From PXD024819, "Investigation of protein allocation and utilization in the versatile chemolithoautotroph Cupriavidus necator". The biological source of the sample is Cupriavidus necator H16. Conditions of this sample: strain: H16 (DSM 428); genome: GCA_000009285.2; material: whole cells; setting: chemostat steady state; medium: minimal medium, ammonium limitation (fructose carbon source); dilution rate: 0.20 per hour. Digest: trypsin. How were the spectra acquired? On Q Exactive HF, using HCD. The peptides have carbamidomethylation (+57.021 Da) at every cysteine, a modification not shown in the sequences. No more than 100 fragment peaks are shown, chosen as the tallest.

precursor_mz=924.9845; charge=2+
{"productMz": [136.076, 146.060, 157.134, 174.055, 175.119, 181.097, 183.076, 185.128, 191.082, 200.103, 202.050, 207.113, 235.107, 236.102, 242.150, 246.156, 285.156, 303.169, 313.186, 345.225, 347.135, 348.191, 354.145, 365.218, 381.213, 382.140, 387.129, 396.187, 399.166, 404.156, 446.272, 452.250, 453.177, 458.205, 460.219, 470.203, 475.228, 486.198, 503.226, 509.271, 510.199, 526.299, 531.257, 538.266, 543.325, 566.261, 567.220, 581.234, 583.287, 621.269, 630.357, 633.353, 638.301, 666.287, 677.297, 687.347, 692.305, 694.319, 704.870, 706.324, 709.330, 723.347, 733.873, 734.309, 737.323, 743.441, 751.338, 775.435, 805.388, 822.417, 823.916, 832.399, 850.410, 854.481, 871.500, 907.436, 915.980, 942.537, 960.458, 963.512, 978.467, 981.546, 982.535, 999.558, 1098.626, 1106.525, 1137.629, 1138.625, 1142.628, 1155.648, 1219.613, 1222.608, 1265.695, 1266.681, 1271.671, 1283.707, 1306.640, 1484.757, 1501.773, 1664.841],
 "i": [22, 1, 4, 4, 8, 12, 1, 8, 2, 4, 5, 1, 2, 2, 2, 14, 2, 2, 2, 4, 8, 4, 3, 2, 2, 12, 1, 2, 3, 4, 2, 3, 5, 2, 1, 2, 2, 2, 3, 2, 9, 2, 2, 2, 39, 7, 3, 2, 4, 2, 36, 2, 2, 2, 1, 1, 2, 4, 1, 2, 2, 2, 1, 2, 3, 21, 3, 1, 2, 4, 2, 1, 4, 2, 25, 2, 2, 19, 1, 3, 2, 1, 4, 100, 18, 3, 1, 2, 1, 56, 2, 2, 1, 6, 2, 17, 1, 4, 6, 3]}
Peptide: LAYW[Dioxidation]QGVGAQLSPTVAR
Probability correct: 90%
PTMs: dioxidation on W4 | Chemical formula: C83H129N23O25 | Theoretical neutral mass: 1847.9530 Da | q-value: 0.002 | From protein: Small ribosomal subunit protein bS16 (rpsP, Q0KD81) | Taxon: Cupriavidus necator | Order taken from the database: L1-A2
Peak identities:
m/z 175.119: y1
m/z 246.156: y2
m/z 345.225: y3
m/z 446.272: y4
m/z 543.325: y5
m/z 630.357: y6
m/z 743.441: y7
m/z 871.500: y8
m/z 942.537: y9
m/z 999.558: y10
m/z 1098.626: y11
m/z 1155.648: y12
m/z 1283.707: y13
m/z 1501.773: y14
m/z 1664.841: y15
m/z 185.128: b2
m/z 348.191: b3
m/z 566.261: b4
m/z 694.319: b5
m/z 751.338: b6
m/z 850.410: b7
m/z 907.436: b8
m/z 978.467: b9
m/z 1106.525: b10
m/z 1219.613: b11
m/z 1306.640: b12
m/z 526.299: y5-NH3
m/z 854.481: y8-NH3
m/z 981.546: y10-H2O
m/z 982.535: y10-NH3
m/z 1137.629: y12-H2O
m/z 1138.625: y12-NH3
m/z 1265.695: y13-H2O
m/z 1266.681: y13-NH3
m/z 633.353: y13-H2O(2+)
m/z 1484.757: y14-NH3
m/z 823.916: y15-H2O(2+)
m/z 677.297: b5-NH3
m/z 734.309: b6-NH3
m/z 832.399: b7-H2O
m/z 960.458: b9-H2O
m/z 157.134: a2
m/z 538.266: a4
m/z 723.347: a6
m/z 822.417: a7
m/z 915.980: precursor-H2O(2+)
m/z 200.103: internal AQ
m/z 207.113: internal AY-CO
m/z 235.107: internal AY
m/z 242.150: internal QL
m/z 285.156: internal QGV
m/z 313.186: internal AQL
m/z 347.135: internal W[Dioxidation]Q
m/z 354.145: internal YW[Dioxidation]-CO
m/z 382.140: internal YW[Dioxidation]
m/z 404.156: internal W[Dioxidation]QG
m/z 453.177: internal AYW[Dioxidation]
m/z 503.226: internal W[Dioxidation]QGV
m/z 510.199: internal YW[Dioxidation]Q
m/z 567.220: internal YW[Dioxidation]QG
m/z 581.234: internal AYW[Dioxidation]Q
m/z 136.076: imm Y